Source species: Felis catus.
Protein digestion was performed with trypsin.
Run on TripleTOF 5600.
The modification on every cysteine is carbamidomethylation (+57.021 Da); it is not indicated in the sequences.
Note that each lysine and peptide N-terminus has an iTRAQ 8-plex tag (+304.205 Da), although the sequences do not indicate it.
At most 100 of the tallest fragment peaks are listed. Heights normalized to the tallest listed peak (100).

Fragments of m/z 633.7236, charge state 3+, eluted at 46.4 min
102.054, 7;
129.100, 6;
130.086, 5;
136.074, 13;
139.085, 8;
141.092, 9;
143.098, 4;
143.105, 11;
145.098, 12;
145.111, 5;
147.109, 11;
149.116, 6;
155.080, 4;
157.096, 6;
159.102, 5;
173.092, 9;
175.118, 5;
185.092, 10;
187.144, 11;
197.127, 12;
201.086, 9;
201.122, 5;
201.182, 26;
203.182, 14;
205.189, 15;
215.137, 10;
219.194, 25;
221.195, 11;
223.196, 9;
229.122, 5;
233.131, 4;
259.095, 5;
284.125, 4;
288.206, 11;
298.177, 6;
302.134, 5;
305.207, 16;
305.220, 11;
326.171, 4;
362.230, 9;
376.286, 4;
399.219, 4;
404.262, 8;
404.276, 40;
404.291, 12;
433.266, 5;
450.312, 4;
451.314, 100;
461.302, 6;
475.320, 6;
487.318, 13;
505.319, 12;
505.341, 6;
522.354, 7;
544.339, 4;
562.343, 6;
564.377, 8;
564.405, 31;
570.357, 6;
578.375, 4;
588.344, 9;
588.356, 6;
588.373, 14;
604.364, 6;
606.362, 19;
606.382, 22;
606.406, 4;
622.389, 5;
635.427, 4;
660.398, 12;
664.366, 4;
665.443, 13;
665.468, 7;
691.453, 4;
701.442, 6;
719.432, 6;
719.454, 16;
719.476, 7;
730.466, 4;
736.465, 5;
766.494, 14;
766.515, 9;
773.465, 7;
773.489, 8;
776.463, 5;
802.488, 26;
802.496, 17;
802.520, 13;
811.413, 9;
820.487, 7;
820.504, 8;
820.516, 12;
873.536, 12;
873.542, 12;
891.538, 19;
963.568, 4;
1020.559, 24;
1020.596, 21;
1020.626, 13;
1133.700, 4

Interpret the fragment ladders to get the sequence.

The precursor m/z of 633.7236 at charge 3+ translates to a neutral mass of 1898.149 Da.

From a start of water plus a proton (19.018), the y ions read from the C-terminal end:
y1 451.314: +432.296 = K(+304.21)
y2 564.405: +113.091 = L/I
y3 665.443: +101.038 = T
y4 766.494: +101.051 = T
Interval from the last y ion to the full peptide (MH+): 1132.66 = an unread stretch

The b ions, taken from the N-terminus, build up from a proton (1.007):
b1 404.276: +403.269 = V with the terminal +304.21
b2 505.319: +101.043 = T
b3 606.382: +101.063 = T
b4 719.454: +113.072 = L/I
b5 820.504: +101.050 = T
b6 891.538: +71.034 = A
b7 1020.596: +129.058 = E

Given the precursor mass, the b ion at 1020.596 and the y ion at 766.494 break bonds that are 113.07 apart: L/I

Matched to VTTLTAELTTLK, 1898.155 Da calc. Caveat: nothing in these steps tells L from I.

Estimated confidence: confident
Matched peaks: 451.314 y1; 564.405 y2; 665.443 y3; 766.494 y4; 404.276 b1; 505.319 b2; 606.382 b3; 719.454 b4; 820.504 b5; 891.538 b6; 1020.596 b7; 487.318 b2-H2O; 588.373 b3-H2O; 701.442 b4-H2O; 802.496 b5-H2O; 873.536 b6-H2O; 376.286 a1; 578.375 a3; 302.134 TAE internal; 102.054 Imm-E